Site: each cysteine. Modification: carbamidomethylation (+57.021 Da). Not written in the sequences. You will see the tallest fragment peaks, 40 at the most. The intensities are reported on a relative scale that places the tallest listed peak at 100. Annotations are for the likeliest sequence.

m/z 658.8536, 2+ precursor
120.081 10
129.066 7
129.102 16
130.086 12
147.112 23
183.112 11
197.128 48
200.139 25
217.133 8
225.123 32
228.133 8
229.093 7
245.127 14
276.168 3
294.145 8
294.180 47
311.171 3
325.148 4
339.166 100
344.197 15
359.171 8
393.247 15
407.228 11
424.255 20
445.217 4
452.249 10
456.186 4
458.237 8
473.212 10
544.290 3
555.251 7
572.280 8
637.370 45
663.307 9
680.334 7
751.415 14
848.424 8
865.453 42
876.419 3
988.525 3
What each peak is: Imm-F (120.081), y(1)-H2O+ (129.102), y(1)-NH3+ (130.086), y(1)+ (147.112), a(2)+ (197.128), internal IN-CO (200.139), internal PF-CO (217.133), b(2)+ (225.123), internal IN (228.133), internal NN (229.093), internal PF (245.127), y(2)-H2O+ (276.168), y(2)+ (294.180), a(3)+ (311.171), b(3)+ (339.166), internal PFV (344.197), internal NPF (359.171), y(3)+ (393.247), a(4)+ (424.255), b(4)+ (452.249), internal NPFV (458.237), internal NNPF (473.212), y(5)+ (637.370), b(6)-NH3+ (663.307), b(6)+ (680.334), y(6)+ (751.415), y(7)-NH3+ (848.424), y(7)+ (865.453)
Match: [Gln->pyro-Glu]-QININNPFVFK
Probability correct: 99%
Modified residues: cyclisation to pyroglutamate on the N-terminus
Explained intensity: 88%
Backbone bonds with an ion: 8 of 10
Species: Mus musculus
Observed mass: 1315.693 Da

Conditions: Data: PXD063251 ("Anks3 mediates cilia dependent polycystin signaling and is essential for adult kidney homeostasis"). Source organism: Mus musculus. The sample: strain: Pkd1 flox/flox; Pax8rtTA; TetOCre; material: primary kidney cell culture; extract: anti-Anks3 immunoprecipitate, 75 kDa gel band. The protease here was trypsin. What were the spectra measured on? Q Exactive Plus.